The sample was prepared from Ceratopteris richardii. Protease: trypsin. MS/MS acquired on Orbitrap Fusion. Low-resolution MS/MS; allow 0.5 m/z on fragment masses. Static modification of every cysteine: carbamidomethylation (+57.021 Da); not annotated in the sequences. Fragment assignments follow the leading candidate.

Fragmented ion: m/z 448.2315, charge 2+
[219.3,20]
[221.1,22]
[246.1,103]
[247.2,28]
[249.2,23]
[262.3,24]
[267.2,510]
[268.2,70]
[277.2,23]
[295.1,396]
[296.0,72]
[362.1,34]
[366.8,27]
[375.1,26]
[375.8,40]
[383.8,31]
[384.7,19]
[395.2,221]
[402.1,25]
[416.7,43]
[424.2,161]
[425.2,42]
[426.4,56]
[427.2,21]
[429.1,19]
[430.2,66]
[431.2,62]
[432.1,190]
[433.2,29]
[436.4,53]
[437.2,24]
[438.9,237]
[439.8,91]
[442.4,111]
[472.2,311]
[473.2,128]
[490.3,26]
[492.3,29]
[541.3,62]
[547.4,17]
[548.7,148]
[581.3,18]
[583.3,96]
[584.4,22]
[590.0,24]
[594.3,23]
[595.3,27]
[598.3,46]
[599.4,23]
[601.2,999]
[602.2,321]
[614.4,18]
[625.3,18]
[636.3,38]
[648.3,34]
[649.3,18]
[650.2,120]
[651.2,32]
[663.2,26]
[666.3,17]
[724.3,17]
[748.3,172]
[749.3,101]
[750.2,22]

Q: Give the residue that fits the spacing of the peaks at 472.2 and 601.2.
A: gap=129.0; residue=glutamate (E); residue mass=129.0

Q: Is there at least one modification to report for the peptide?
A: None to report.

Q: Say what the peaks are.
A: y5+ = 601.2 | a2+ = 267.2 | b2+ = 295.1 | y5+ iso1 = 602.2 | y4+ = 472.2 | y6+ = 748.3 | b3+ = 424.2 | y4+ iso1 = 473.2 | b5+ = 650.2 | y2+ = 246.1 | y5-H2O+ = 583.3 | b3+ iso1 = 425.2 | b5+ iso1 = 651.2 | b2-H2O+ = 277.2 | y5-H2O+ iso1 = 584.4

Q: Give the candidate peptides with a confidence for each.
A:
1) FFEPEVK 99%

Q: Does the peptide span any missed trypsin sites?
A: Zero.

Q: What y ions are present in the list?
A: y2, y4, y5 and y6.